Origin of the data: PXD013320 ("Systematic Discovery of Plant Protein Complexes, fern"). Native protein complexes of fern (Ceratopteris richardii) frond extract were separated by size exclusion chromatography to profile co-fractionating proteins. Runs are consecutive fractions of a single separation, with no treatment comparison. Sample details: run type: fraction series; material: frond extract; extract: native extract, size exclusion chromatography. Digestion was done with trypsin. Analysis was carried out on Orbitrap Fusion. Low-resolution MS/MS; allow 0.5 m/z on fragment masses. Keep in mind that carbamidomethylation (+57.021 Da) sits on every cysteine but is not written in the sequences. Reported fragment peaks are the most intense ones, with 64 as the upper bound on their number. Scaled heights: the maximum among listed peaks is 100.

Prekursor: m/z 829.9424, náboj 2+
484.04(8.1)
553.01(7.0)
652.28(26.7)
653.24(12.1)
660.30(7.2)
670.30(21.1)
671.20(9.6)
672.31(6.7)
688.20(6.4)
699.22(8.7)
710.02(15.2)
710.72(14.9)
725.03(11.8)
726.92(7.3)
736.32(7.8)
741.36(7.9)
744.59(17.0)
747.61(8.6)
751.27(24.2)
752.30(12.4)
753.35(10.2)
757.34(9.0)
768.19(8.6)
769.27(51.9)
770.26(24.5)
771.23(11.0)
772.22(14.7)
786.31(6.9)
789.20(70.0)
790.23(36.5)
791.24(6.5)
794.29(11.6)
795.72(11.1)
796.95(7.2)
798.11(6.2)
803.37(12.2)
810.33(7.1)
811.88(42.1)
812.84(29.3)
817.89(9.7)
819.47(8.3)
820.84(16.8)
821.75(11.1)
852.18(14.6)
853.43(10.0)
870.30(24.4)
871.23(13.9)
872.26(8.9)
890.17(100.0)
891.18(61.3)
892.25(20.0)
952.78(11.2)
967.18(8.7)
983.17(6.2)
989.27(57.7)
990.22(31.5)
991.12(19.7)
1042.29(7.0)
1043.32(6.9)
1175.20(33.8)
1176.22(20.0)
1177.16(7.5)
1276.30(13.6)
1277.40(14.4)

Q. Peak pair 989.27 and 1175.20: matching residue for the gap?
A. Gap 185.93: tryptophan (W), residue mass 186.08.

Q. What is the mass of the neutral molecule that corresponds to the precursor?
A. The m/z less the proton mass (1.00728), all multiplied by 2, is 1657.870 Da.

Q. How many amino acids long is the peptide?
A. 16 residues in total.

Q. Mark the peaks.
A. 789.20: y8, 890.17: y9 +T, 989.27: y10 +V, 1175.20: y11 +W, 1276.30: y12 +T, 688.20: y13++ +V, 794.29: y15++ +VI, 484.04: b5, 670.30: b6 +W, 769.27: b7 +V, 870.30: b8 +T, 652.28: b6-H2O, 751.27: b7-H2O, 741.36: a7, 820.84: parent-H2O++, 653.24: b6-H2O isotope, 671.20: b6 isotope, 752.30: b7-H2O isotope, 770.26: b7 isotope, 790.23: y8 isotope, 871.23: b8 isotope, 891.18: y9 isotope, 990.22: y10 isotope, 1176.22: y11 isotope

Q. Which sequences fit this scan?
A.
* AVIVTWVTPSEAGSNK, 0.99

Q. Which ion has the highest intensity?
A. The annotation at m/z 890.17 is y9, which stands for the last 9 residues (TPSEAGSNK), charge 1+.

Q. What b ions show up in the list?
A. b5, b6, b7 and b8.

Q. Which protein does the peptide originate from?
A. Purple acid phosphatase (KP509_05G097200, A0A8T2V159), residues 73 to 88.

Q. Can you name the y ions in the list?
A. y8, y9, y10, y11, y12, y13 and y15.